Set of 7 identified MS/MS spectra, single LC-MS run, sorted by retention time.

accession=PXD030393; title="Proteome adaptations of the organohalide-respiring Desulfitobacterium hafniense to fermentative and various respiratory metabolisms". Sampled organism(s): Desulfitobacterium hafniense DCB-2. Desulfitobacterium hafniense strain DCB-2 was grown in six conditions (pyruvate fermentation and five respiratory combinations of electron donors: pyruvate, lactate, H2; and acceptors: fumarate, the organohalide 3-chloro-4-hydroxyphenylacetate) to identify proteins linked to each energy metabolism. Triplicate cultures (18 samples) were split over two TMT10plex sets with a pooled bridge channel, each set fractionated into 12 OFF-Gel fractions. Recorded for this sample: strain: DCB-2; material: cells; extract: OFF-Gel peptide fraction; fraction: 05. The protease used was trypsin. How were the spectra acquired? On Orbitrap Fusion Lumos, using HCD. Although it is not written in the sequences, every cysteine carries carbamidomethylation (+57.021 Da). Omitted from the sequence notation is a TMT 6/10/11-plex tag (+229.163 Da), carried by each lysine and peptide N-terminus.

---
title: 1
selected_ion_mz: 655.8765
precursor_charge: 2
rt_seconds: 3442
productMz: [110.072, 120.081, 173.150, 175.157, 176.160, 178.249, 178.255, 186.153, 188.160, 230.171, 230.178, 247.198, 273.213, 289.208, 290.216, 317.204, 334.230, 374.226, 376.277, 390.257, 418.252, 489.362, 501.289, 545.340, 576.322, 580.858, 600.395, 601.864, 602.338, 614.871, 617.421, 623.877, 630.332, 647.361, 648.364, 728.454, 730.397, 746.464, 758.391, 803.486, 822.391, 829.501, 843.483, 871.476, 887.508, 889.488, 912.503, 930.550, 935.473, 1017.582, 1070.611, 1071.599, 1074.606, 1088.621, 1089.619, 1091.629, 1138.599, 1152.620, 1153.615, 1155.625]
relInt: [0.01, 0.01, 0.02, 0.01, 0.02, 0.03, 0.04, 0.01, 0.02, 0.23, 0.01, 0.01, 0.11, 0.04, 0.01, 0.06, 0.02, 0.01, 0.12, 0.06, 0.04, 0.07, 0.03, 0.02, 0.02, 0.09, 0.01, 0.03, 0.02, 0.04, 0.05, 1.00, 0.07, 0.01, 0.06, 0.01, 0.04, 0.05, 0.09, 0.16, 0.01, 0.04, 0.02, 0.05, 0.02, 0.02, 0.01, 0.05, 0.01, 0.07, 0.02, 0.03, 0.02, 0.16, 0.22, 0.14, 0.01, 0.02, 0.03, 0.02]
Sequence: STM[Oxidation]EQLK (90%)
Bonds covered: 6 of 6; Neutral mass: 1309.738 Da
Ions assigned: y1 at 376.277, y2 at 489.362, y3 at 617.421, y4 at 746.464, b1 at 317.204, b2 at 418.252, b5 at 822.391, b6 at 935.473, y3-NH3 at 600.395, y4-H2O at 728.454, y5-CH4SO at 829.501, y6-CH4SO at 930.550, b3-CH4SO at 501.289, b4-CH4SO at 630.332, b5-CH4SO at 758.391, b6-CH4SO at 871.476, a1 at 289.208, a2 at 390.257, precursor-CH4SO++ at 623.877, precursor-NH3++ at 647.361, whole tag at 230.171

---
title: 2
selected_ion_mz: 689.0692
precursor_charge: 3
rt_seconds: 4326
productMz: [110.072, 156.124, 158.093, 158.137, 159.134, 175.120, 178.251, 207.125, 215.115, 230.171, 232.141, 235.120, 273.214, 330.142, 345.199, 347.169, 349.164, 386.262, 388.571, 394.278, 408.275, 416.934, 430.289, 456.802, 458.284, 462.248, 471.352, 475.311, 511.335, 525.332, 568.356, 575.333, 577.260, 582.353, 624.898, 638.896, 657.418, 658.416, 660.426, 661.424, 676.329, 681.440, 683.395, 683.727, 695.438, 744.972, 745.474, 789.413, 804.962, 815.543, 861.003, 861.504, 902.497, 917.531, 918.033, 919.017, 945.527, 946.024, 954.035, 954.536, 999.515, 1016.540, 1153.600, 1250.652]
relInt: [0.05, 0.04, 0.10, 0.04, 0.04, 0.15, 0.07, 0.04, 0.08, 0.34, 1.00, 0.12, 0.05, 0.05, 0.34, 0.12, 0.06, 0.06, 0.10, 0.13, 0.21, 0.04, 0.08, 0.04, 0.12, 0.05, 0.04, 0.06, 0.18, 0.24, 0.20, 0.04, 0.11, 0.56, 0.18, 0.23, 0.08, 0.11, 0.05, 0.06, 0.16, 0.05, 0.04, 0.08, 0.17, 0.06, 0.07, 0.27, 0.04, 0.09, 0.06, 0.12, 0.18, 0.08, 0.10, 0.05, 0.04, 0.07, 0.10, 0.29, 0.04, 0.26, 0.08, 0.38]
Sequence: DIKPHNILVTEDGR (99%)
Bonds covered: 12 of 13; Neutral mass: 2064.186 Da
Ions assigned: y1 at 175.120, y2 at 232.141, y3 at 347.169, y5 at 577.260, y6 at 676.329, y7 at 789.413, y8 at 902.497, y9 at 1016.540, y10 at 1153.600, y11 at 1250.652, y13++ at 861.003, b1 at 345.199, b2 at 458.284, b3 at 815.543, b3++ at 408.275, b4++ at 456.802, b5++ at 525.332, b6++ at 582.353, b7++ at 638.896, b8++ at 695.438, b9++ at 744.972, b12++ at 917.531, y1-NH3 at 158.093, y2-NH3 at 215.115, y3-NH3 at 330.142, y9-NH3 at 999.515, a2 at 430.289, precursor-NH3+++ at 683.395, int PH-CO at 207.125, int PH at 235.120, int PHN at 349.164, int PHNI at 462.248, int IK at 471.352, int PHNIL at 575.333, imm(H) at 110.072, whole tag at 230.171, precursor-NH3+++ isotope at 683.727, b9++ isotope at 745.474, b12++ isotope at 918.033

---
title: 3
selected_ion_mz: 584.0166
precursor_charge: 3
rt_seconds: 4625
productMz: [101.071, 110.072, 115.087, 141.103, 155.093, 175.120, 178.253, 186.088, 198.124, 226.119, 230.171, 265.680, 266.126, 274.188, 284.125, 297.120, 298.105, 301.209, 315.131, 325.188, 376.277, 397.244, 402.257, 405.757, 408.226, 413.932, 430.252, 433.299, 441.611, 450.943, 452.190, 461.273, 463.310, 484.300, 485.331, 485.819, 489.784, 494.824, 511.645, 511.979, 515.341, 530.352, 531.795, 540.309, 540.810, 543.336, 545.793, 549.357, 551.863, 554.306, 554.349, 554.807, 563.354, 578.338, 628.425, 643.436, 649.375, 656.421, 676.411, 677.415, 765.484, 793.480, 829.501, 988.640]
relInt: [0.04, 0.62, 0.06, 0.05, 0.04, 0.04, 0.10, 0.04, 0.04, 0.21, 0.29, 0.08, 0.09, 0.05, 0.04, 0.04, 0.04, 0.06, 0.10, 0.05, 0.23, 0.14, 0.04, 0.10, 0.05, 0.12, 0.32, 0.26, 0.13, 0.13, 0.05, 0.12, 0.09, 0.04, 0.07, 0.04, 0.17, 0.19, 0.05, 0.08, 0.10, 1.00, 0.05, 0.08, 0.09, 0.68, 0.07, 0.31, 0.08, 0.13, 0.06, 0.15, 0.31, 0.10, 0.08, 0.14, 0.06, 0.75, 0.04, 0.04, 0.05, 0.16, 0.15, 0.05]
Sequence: AELIHQGELPGK (99%)
Bonds covered: 11 of 11; Neutral mass: 1749.028 Da
Ions assigned: y1 at 376.277, y2 at 433.299, y3 at 530.352, y3++ at 265.680, y4 at 643.436, y6 at 829.501, b1 at 301.209, b2 at 430.252, b3 at 543.336, b4 at 656.421, b5 at 793.480, b5++ at 397.244, b6++ at 461.273, b7++ at 489.784, b8++ at 554.306, b8-NH3++ at 545.793, a2 at 402.257, a3 at 515.341, a4 at 628.425, a5 at 765.484, precursor-NH3+++ at 578.338, int QG at 186.088, int HQ at 266.126, int QGE-H2O at 297.120, int QGE at 315.131, int HQGE at 452.190, imm(Q) at 101.071, imm(H) at 110.072, whole tag at 230.171, b8++ isotope at 554.807

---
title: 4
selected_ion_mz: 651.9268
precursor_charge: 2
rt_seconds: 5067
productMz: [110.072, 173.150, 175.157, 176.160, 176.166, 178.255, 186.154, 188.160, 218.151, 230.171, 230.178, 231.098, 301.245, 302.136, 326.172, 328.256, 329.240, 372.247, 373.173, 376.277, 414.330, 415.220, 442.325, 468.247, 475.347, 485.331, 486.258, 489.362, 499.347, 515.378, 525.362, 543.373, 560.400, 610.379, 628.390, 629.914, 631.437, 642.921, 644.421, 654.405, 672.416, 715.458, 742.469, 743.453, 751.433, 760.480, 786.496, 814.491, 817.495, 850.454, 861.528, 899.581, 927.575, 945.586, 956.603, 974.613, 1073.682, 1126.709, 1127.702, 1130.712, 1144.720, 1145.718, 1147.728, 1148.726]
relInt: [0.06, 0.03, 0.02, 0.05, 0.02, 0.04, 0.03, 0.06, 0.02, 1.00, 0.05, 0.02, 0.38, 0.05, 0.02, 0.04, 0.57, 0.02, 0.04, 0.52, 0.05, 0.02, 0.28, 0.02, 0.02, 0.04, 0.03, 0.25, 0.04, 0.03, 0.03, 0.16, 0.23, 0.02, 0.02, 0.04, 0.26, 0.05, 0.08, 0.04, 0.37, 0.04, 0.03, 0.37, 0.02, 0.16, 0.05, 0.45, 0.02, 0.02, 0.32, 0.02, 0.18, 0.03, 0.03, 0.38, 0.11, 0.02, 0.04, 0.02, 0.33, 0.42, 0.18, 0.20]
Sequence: VLTEAAIK (99%)
Bonds covered: 7 of 7; Neutral mass: 1301.839 Da
Ions assigned: y1 at 376.277, y2 at 489.362, y3 at 560.400, y4 at 631.437, y5 at 760.480, y6 at 861.528, y7 at 974.613, b1 at 329.240, b2 at 442.325, b3 at 543.373, b4 at 672.416, b5 at 743.453, b6 at 814.491, b7 at 927.575, y5-H2O at 742.469, y7-H2O at 956.603, b3-H2O at 525.362, b4-H2O at 654.405, a1 at 301.245, a2 at 414.330, a3 at 515.378, a4 at 644.421, a5 at 715.458, a6 at 786.496, a7 at 899.581, precursor-H2O++ at 642.921, int TE at 231.098, int TEA at 302.136, int TEAA at 373.173, int LTEA at 415.220, whole tag at 230.171

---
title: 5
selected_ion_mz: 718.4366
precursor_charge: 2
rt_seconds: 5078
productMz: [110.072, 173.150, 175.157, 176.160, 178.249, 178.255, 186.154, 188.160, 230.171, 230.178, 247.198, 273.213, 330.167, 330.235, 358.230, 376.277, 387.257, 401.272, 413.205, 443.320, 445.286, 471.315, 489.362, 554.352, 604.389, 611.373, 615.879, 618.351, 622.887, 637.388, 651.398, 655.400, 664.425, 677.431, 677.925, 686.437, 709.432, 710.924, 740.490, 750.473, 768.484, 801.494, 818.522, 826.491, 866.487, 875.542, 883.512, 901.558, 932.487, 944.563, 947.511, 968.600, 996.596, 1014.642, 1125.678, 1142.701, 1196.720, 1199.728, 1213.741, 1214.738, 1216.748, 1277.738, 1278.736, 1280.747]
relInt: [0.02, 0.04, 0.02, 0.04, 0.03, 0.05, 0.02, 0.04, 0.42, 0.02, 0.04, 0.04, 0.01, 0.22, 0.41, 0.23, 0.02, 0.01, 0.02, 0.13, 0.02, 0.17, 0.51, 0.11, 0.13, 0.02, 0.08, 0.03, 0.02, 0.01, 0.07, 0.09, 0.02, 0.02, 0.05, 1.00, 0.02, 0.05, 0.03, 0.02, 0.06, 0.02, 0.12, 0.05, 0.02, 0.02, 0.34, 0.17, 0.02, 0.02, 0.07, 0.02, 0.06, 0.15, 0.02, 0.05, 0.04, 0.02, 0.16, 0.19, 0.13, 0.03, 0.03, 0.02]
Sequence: QLM[Oxidation]TIDIK (99%)
Bonds covered: 6 of 7; Neutral mass: 1434.859 Da
Ions assigned: y1 at 376.277, y2 at 489.362, y3 at 604.389, y5 at 818.522, b1 at 358.230, b2 at 471.315, b3 at 618.351, b6 at 947.511, y5-NH3 at 801.494, y6-CH4SO at 901.558, y7-CH4SO at 1014.642, b3-CH4SO at 554.352, b4-CH4SO at 655.400, b5-CH4SO at 768.484, b6-CH4SO at 883.512, b7-CH4SO at 996.596, a1 at 330.235, a2 at 443.320, precursor-CH4SO++ at 686.437, precursor-H2O++ at 709.432, int TID at 330.167, whole tag at 230.171

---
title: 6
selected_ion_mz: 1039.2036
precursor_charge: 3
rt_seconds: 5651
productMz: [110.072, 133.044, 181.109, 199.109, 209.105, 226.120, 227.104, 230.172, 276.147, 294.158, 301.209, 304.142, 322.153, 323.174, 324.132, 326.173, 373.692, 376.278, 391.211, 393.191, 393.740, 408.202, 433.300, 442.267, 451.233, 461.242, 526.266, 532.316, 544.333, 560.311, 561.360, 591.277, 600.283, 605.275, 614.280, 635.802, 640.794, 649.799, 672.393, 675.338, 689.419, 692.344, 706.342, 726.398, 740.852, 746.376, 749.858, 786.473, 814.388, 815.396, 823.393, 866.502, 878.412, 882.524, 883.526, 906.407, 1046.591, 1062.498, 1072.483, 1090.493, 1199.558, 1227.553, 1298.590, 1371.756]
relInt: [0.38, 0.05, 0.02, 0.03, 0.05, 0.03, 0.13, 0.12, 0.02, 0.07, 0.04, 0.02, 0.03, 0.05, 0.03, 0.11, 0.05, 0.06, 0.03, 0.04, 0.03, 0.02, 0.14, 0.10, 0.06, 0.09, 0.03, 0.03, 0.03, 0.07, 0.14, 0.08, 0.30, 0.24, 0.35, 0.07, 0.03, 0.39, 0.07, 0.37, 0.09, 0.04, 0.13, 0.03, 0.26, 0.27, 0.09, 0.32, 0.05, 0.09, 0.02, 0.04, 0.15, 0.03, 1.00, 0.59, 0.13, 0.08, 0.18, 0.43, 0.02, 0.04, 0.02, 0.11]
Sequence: ACVDACPSHAISFVPEVYPPQQGK (99%)
Bonds covered: 20 of 23; Neutral mass: 3114.589 Da
Ions assigned: y1 at 376.278, y2 at 433.300, y3 at 561.360, y4 at 689.419, y5 at 786.473, y5++ at 393.740, y6 at 883.526, y6++ at 442.267, y7 at 1046.591, y10 at 1371.756, b1 at 301.209, b2 at 461.242, b3 at 560.311, b4 at 675.338, b5 at 746.376, b6 at 906.407, b8 at 1090.493, b9 at 1227.553, b9++ at 614.280, b10 at 1298.590, b10++ at 649.799, b11++ at 706.342, b12++ at 749.858, b13++ at 823.393, y3-NH3 at 544.333, y4-NH3 at 672.393, y6-NH3 at 866.502, b8-H2O at 1072.483, b9-H2O++ at 605.275, b10-H2O++ at 640.794, b12-H2O++ at 740.852, b13-H2O++ at 814.388, a3 at 532.316, a6 at 878.412, a8 at 1062.498, a9 at 1199.558, int HA-CO at 181.109, int PE-CO at 199.109, int HA at 209.105, int PQ at 226.120, int PE at 227.104, int PSH-H2O at 304.142, int PSH at 322.153, int PPQ at 323.174, int VPE at 326.173, int PSHA at 393.191, int PPQQ at 451.233, imm(H) at 110.072, imm(C(cam)) at 133.044, whole tag at 230.172

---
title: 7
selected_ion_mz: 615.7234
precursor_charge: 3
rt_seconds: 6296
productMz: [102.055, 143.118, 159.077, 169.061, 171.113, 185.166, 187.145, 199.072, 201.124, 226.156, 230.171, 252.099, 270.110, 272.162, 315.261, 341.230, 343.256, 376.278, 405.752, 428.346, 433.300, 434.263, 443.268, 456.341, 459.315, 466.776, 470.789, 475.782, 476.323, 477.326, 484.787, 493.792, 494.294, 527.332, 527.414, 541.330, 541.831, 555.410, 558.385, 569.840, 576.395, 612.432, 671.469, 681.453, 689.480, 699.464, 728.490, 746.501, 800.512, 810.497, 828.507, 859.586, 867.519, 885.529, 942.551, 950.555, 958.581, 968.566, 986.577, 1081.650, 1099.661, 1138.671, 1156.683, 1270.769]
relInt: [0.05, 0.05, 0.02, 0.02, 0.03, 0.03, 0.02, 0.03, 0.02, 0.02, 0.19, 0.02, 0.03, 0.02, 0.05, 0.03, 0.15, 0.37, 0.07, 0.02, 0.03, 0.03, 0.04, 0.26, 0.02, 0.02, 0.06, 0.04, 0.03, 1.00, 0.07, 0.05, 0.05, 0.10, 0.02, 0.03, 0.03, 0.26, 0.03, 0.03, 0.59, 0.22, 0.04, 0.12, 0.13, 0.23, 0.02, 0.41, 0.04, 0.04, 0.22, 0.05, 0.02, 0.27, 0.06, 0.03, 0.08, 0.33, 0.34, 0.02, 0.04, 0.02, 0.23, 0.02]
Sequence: IIVGSEGTLGLVTK (99%)
Bonds covered: 13 of 13; Neutral mass: 1844.148 Da
Ions assigned: y1 at 376.278, y2 at 477.326, y3 at 576.395, y4 at 689.480, y5 at 746.501, y6 at 859.586, b1 at 343.256, b2 at 456.341, b3 at 555.410, b4 at 612.432, b5 at 699.464, b6 at 828.507, b7 at 885.529, b8 at 986.577, b9 at 1099.661, b10 at 1156.683, y2-H2O at 459.315, y3-H2O at 558.385, y4-H2O at 671.469, y5-H2O at 728.490, b5-H2O at 681.453, b6-H2O at 810.497, b7-H2O at 867.519, b8-H2O at 968.566, b9-H2O at 1081.650, b10-H2O at 1138.671, a1 at 315.261, a2 at 428.346, a3 at 527.414, a6 at 800.512, a8 at 958.581, int LG-CO at 143.118, int GT at 159.077, int LG at 171.113, int VT at 201.124, int GTL at 272.162, imm(E) at 102.055, whole tag at 230.171